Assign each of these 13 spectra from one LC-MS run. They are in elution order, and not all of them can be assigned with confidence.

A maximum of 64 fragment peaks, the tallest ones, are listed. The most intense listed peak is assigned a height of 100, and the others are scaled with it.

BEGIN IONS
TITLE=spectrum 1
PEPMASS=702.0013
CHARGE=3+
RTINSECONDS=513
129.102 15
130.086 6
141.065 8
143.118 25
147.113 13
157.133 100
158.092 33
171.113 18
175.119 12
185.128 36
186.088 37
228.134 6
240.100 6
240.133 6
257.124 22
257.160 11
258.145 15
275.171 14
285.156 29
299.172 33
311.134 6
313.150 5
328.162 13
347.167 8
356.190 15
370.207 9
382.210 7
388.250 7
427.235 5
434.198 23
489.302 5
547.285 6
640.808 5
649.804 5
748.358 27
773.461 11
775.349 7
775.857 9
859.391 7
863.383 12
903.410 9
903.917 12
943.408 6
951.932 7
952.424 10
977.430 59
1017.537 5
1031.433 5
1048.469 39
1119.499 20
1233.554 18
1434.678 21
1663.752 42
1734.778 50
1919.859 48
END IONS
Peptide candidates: {"LAQQAERYEEM[+15.9949]VSFMQK": 0.30, "LNAAAT[+27.9949]TTPDRQAAC[+57.0215]NC[+57.0215]LK": 0.10, "LNAAATT[+27.9949]TPDRQAAC[+57.0215]NC[+57.0215]LK": 0.10, "LNAAATTT[+27.9949]PDRQAAC[+57.0215]NC[+57.0215]LK": 0.10, "other": 0.40}
What each peak is (top candidate):
129.102 → y(1)-H2O
130.086 → y(1)-NH3
147.113 → y(1)
157.133 → a(2)
185.128 → b(2)
257.160 → y(2)-H2O
258.145 → y(2)-NH3
275.171 → y(2)
328.162 → int. AQQ
1663.752 → y(13)
1919.859 → y(15)

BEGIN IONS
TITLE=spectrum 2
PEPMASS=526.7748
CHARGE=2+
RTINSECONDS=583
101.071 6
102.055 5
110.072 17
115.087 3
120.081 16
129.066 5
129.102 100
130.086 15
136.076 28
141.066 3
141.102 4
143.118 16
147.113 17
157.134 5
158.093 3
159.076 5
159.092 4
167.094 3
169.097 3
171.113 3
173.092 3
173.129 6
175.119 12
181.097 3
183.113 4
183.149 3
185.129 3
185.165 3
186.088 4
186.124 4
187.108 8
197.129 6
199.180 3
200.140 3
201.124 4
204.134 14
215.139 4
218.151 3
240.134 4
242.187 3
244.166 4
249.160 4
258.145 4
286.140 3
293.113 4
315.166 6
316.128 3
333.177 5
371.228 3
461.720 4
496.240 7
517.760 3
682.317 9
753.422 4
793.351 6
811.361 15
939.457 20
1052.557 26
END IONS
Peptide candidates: {"IKEWYE[+57.0215]K": 0.75, "other": 0.25}
What each peak is:
102.055 → Imm-E
129.102 → y(1)-H2O
130.086 → y(1)-NH3
136.076 → Imm-Y
147.113 → y(1)
159.092 → Imm-W
242.187 → b(2)
315.166 → y(2)-H2O
333.177 → y(2)
371.228 → b(3)
461.720 → y(6)-NH3(2+)
496.240 → y(3)
682.317 → y(4)
793.351 → y(5)-H2O
811.361 → y(5)
939.457 → y(6)

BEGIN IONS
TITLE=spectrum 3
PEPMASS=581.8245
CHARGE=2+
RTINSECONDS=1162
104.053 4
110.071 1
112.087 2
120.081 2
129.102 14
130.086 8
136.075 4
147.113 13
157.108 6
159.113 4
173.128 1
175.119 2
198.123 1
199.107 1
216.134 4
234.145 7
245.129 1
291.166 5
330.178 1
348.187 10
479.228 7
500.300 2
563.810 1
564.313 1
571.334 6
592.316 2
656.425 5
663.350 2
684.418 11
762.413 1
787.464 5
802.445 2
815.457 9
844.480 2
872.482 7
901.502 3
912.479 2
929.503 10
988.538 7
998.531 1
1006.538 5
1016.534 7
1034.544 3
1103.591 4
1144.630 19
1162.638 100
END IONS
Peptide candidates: no peptide assigned

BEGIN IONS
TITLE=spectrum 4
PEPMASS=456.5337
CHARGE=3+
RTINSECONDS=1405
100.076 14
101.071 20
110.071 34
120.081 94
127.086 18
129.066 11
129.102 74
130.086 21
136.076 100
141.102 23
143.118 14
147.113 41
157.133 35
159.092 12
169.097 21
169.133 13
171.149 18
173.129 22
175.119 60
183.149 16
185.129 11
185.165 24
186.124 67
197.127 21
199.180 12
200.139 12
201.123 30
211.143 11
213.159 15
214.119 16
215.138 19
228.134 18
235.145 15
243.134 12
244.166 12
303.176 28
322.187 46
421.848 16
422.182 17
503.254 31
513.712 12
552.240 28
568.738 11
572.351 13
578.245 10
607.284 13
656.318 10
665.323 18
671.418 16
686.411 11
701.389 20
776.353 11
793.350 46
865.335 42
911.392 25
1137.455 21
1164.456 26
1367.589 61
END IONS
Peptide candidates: {"NVQDAIADAEQR with a calcium ion in place of two protons (+37.947 Da); the site is not settled": 0.90}
From protein: Keratin, type II cytoskeletal 2 epidermal (KRT2, P35908)
Protein positions: 419-430
What each peak is:
101.071 → Imm-Q
175.119 → y(1)
186.124 → a(2)
214.119 → b(2)
303.176 → y(2)
503.254 → y(4)
513.712 → y(9)(2+)
568.738 → y(10)-H2O(2+)
865.335 → b(8)
911.392 → y(8)
1137.455 → y(10)-NH3
1367.589 → p

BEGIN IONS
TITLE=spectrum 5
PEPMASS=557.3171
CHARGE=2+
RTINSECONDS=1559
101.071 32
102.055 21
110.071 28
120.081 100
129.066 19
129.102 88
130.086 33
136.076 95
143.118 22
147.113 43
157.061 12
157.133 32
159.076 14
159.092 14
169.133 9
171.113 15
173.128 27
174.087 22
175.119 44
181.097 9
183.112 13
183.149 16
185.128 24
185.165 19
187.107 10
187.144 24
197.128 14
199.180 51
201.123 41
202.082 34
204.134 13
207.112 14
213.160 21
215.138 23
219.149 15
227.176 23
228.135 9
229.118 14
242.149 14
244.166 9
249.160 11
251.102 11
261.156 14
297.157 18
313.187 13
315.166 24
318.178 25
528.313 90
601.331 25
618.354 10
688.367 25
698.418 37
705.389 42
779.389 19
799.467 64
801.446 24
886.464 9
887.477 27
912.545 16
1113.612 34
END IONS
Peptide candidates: {"[+57.0215]-AIALTVDTPR": 0.35, "other": 0.65}
What each peak is:
101.071 → a(1)
129.066 → b(1)
175.119 → y(1)
242.149 → b(2)
313.187 → b(3)
688.367 → y(6)
801.446 → y(7)

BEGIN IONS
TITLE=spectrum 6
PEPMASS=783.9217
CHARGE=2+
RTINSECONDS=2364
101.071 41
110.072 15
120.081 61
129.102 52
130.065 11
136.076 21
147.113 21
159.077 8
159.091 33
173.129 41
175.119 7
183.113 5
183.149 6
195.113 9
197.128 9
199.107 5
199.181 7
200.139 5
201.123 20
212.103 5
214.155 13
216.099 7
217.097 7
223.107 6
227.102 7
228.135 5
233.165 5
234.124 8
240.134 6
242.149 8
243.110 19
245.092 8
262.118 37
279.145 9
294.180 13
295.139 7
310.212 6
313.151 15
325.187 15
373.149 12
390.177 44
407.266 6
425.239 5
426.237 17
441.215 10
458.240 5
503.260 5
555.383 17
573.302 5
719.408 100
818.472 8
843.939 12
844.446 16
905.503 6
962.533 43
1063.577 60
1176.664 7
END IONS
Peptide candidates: {"FNQLTGSVPSQLFK isolated at M+1": 0.99}
Molecular formula: C72H112N18O21
Monoisotopic mass: 1564.8249 Da
Backbone bonds with an ion: 10 of 13
Residues whose order the peaks leave open: F1-N2, P9-Q11
What each peak is:
101.071 → Imm-Q
120.081 → Imm-F
129.102 → y(1)-H2O
147.113 → y(1)
159.077 → int. TG
197.128 → int. VP
214.155 → int. QL-CO
216.099 → int. SQ
234.124 → a(2)
242.149 → int. QL
243.110 → int. NQ
245.092 → b(2)-NH3
262.118 → b(2)
294.180 → y(2)
295.139 → int. PSQ-H2O
313.151 → int. PSQ
373.149 → b(3)-NH3
390.177 → b(3)
407.266 → y(3)
426.237 → int. PSQL
503.260 → b(4)
573.302 → int. PSQLF
719.408 → y(6)
818.472 → y(7)
905.503 → y(8)
962.533 → y(9)
1063.577 → y(10)
1176.664 → y(11)

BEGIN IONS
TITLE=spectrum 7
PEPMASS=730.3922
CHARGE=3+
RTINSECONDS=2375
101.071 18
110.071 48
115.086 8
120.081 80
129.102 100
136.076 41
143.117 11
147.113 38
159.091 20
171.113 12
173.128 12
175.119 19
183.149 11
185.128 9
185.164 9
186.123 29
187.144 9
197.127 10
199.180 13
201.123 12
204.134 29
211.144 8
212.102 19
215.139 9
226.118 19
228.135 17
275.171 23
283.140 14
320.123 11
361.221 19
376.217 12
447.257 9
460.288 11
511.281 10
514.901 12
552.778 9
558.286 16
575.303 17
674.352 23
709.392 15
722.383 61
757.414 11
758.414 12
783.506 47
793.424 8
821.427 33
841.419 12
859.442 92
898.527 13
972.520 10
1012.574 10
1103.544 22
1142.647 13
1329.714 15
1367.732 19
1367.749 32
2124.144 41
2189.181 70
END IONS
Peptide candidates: {"KGELM[+15.9949]VFPQGLLHFQATAGK isolated at M+1": 0.99}
Molecular formula: C100H158N26O27S
Monoisotopic mass: 2187.1510 Da
Backbone bonds with an ion: 14 of 19
From protein: Germin-like protein (11429465, G7L6U5)
Protein positions: 134-153
Residues whose order the peaks leave open: K1-G2, E3-V6, P8-Q9
What each peak is:
101.071 → Imm-Q
110.071 → Imm-H
120.081 → Imm-F
129.102 → y(1)-H2O
143.117 → int. GL-CO
147.113 → y(1)
171.113 → int. GL
186.123 → b(2)
204.134 → y(2)
226.118 → int. PQ
275.171 → y(3)
283.140 → int. PQG
376.217 → y(4)
447.257 → y(5)
558.286 → y(6)-NH3
575.303 → y(6)
674.352 → b(6)
722.383 → y(7)
793.424 → a(7)
821.427 → b(7)
841.419 → y(8)-H2O
859.442 → y(8)
972.520 → y(9)
1103.544 → b(10)
1142.647 → y(11)
1329.714 → b(12)
1367.749 → y(13)

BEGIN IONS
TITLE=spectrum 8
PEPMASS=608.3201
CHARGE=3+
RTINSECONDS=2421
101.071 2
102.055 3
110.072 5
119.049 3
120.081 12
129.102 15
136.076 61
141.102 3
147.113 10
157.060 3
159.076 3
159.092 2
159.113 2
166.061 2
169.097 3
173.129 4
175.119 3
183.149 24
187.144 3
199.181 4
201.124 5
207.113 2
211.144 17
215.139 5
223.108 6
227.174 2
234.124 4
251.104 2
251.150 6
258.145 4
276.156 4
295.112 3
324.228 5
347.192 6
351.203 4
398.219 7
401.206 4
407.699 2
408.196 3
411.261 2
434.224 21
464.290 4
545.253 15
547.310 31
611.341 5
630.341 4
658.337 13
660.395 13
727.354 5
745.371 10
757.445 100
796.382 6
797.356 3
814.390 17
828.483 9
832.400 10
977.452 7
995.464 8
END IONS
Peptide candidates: no confident match

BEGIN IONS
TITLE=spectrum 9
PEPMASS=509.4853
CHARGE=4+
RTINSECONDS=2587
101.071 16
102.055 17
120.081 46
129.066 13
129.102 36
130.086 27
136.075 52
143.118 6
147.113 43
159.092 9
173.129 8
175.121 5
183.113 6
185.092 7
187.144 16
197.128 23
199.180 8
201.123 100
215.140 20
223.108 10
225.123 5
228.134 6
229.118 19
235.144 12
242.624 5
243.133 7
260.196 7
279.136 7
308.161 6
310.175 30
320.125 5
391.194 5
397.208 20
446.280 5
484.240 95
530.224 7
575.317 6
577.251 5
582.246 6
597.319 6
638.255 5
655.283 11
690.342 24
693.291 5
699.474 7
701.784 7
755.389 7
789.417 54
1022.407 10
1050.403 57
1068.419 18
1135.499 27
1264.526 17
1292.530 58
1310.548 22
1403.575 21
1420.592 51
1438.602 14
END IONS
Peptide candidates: {"ELTTEIDNNIEQISSYK + a calcium ion in place of two protons (+37.947 Da) (site open)": 0.90}
From protein: Keratin, type I cytoskeletal 10 (KRT10, P13645)
Protein positions: 346-362
What each peak is:
101.071 → Imm-Q
102.055 → a(1)
129.102 → y(1)-H2O
130.086 → y(1)-NH3
136.075 → Imm-Y
147.113 → y(1)
173.129 → int. IS-CO
183.113 → int. IS-H2O
201.123 → int. IS
215.140 → a(2)
225.123 → b(2)-H2O
228.134 → int. NI
229.118 → int. ID
242.624 → y(4)(2+)
243.133 → b(2)
310.175 → y(2)
397.208 → y(3)
484.240 → y(4)
597.319 → y(5)
1050.403 → b(9)-H2O
1068.419 → b(9)
1292.530 → b(11)-H2O
1310.548 → b(11)
1420.592 → b(12)-H2O
1438.602 → b(12)

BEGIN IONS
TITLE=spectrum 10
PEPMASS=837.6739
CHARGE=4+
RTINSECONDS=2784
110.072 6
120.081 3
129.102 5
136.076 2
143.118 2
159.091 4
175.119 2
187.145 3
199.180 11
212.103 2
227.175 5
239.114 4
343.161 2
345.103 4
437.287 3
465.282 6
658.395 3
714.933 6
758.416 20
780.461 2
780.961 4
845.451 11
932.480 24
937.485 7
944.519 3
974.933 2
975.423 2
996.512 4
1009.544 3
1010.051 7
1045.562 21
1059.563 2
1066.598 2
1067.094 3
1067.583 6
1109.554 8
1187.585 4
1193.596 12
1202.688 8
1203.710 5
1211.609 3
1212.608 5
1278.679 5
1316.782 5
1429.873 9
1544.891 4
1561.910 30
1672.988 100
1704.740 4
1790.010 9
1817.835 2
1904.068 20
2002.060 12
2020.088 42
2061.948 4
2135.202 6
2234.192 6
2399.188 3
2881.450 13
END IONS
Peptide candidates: {"IITHPNFNGNTLDNDIMLIKLSSPATLNSR, carrying a calcium ion in place of two protons (+37.947 Da) at an undetermined site": 0.40, "other": 0.60}
What each peak is:
110.072 → Imm-H
120.081 → Imm-F
175.119 → y(1)
199.180 → a(2)
227.175 → b(2)
343.161 → int. NDI
437.287 → a(4)
465.282 → b(4)
758.416 → y(7)
845.451 → y(8)
932.480 → y(9)
937.485 → b(8)
974.933 → b(17)(2+)
1045.562 → y(10)
1704.740 → b(15)
1817.835 → b(16)
2061.948 → b(18)
2399.188 → b(21)-NH3

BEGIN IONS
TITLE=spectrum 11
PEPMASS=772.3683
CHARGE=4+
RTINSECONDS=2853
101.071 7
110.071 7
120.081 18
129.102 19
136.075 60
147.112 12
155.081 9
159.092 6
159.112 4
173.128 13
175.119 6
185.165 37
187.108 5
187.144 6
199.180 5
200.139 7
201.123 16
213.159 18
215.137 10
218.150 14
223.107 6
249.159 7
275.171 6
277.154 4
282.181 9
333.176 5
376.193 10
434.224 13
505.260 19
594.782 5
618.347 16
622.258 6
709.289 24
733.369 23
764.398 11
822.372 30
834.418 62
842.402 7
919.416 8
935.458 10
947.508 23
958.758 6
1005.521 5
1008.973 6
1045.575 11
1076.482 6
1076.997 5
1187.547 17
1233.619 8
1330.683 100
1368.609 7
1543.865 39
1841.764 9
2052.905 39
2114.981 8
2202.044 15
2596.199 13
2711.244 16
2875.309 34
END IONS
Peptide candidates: {"VLYDAEISQIHQSVTDTNVILSMDNSR with a potassium ion in place of a proton (+37.956 Da) (unlocalised)": 0.40, "other": 0.60}
What each peak is:
101.071 → Imm-Q
110.071 → Imm-H
136.075 → Imm-Y
175.119 → y(1)
185.165 → a(2)
213.159 → b(2)
376.193 → y(3)
622.258 → y(5)
709.289 → y(6)
822.372 → y(7)
842.402 → y(22)(3+)
919.416 → b(16)(2+)
935.458 → y(8)
958.758 → y(25)(3+)
1076.482 → b(19)(2+)
2052.905 → b(18)
2596.199 → b(23)
2711.244 → b(24)

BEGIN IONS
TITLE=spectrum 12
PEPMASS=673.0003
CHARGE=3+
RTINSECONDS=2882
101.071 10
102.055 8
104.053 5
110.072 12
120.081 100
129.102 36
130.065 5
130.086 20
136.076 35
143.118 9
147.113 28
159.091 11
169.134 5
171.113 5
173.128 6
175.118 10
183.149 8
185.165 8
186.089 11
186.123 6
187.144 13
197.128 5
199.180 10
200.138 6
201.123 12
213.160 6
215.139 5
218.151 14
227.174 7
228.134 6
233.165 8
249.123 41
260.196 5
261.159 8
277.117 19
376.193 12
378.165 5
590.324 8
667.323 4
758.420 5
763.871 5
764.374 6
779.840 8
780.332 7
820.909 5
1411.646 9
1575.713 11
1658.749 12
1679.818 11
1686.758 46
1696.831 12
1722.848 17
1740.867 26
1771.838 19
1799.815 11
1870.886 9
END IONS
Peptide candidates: {"FETLSYLPPLTEEQLAK plus a calcium ion in place of two protons (+37.947 Da), site not determined": 0.40, "other": 0.60}
What each peak is:
101.071 → Imm-Q
102.055 → Imm-E
120.081 → Imm-F
129.102 → y(1)-H2O
130.086 → y(1)-NH3
136.076 → Imm-Y
147.113 → y(1)
187.144 → int. TL-CO
197.128 → int. TL-H2O
200.138 → y(2)-H2O
201.123 → y(2)-NH3
215.139 → int. TL
218.151 → y(2)
249.123 → a(2)
277.117 → b(2)
378.165 → b(3)
667.323 → p-NH3(3+)
763.871 → y(13)(2+)
764.374 → y(13)(2+) M+1
1411.646 → b(12)-H2O
1658.749 → a(14)
1686.758 → b(14)
1722.848 → y(15)-H2O
1740.867 → y(15)
1870.886 → b(16)

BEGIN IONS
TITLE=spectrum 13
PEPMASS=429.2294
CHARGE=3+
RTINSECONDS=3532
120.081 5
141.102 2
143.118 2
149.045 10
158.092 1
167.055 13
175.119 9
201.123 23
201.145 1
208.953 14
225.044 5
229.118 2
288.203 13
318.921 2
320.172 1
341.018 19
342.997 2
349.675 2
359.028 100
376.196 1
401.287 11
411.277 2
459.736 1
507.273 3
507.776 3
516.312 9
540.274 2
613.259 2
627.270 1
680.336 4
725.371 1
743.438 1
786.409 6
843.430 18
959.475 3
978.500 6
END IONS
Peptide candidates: {"DITLGFVDLLR with an aluminium ion in place of three protons (+23.958 Da); the site is not settled": 0.90}
What each peak is:
120.081 → Imm-F
158.092 → y(1)-NH3
175.119 → y(1)
201.123 → a(2)
201.145 → y(3)(2+)
229.118 → b(2)
288.203 → y(2)
320.172 → y(5)(2+)
401.287 → y(3)
540.274 → y(4)
786.409 → y(6)
843.430 → y(7)

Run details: The sample was prepared from Medicago x varia. The study examines how tannin supplementation affects the fate of dietary alfalfa protein along the ruminant digestive tract, using a dynamic in vitro digester under controlled conditions. Peptides and proteins released during digestion were identified by high-resolution LC-MS/MS with label-free quantitation. The proteins had been digested by trypsin.